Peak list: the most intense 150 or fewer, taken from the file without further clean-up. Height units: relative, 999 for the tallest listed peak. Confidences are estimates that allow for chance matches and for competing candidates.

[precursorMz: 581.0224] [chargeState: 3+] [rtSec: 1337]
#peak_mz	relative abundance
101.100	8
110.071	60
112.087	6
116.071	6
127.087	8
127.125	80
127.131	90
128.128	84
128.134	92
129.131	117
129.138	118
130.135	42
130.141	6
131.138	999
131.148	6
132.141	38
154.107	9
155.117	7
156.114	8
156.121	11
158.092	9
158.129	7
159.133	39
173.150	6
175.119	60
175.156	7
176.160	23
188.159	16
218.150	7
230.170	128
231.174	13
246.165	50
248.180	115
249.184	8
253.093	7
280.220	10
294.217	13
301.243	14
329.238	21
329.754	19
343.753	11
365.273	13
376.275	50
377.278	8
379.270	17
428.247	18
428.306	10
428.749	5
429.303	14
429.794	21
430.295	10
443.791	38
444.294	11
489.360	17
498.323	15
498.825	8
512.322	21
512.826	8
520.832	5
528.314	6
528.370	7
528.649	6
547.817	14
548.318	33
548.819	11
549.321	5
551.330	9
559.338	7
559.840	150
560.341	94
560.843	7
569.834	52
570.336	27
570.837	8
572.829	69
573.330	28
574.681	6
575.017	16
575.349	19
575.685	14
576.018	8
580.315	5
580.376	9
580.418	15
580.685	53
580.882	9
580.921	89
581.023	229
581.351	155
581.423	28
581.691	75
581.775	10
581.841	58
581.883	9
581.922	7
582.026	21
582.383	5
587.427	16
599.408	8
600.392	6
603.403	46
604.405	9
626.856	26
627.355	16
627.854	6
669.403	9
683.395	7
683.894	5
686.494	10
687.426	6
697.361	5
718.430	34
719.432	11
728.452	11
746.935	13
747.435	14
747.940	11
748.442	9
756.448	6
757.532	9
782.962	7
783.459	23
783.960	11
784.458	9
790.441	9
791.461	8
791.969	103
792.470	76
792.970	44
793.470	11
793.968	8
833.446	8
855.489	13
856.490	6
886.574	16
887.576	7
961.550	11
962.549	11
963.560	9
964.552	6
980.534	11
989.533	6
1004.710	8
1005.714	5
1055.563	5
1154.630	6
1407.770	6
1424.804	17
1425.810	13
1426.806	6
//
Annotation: reporter 131.138, parent^3 581.023, parent^3+i 581.351, cleaved tag 230.170, reporter 129.138, reporter 129.131, reporter 128.134, reporter 127.131, reporter 128.128, reporter 127.125, parent^3+2i 581.691, imm H 110.071, b6^2 569.834, y1 376.275, y3 603.403, reporter 130.135, b4^2 443.791, reporter+i 132.141, y4 718.430, b6^2+i 570.336, b7^2 626.856, b5^2 512.322, parent-NH3^3 575.349, y5^2 428.247, y2 489.360, b3^2 379.270, b7^2+i 627.355, parent-H2O^3 575.017, b4 886.574, b1 587.427, parent-NH3^3+i 575.685, b1^2 294.217, y5 855.489, cleaved tag+i 231.174, b2^2 343.753, y4+i 719.432, b4^2+i 444.294, b2 686.494, y3+i 604.405, b3 757.532, y1+i 377.278, b6^2+2i 570.837, parent-NH3^3+2i 576.018, b5^2+i 512.826, b8^2 683.395, b4+i 887.576, y5+i 856.490, reporter 130.141, reporter 131.148, y8 1154.630, b7^2+2i 627.854, y5^2+i 428.749, b8^2+i 683.894, y7 1055.563
Ranked matches:
1) (tmt)-K(tmt)VAEHDNLK(tmt): almost certain
Mods: a TMT 6/10/11-plex tag on the N-terminus, a TMT 6/10/11-plex tag on K1 and a TMT 6/10/11-plex tag on K9
Elemental formula: C69[13C]12H136N17[15N]3O21
From protein: Cellular retinoic acid-binding protein 1 (FABP2, I3JKX5)
Neutral mass: 1740.045 Da
Order not shown by the fragments: none

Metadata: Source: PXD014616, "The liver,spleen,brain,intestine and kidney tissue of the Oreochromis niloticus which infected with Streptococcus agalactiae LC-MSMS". organism=Oreochromis niloticus niloticus. The sample: fraction: 10. Proteolytic enzyme: trypsin. The mass spectrometer used was Q Exactive, with HCD as the fragmentation method.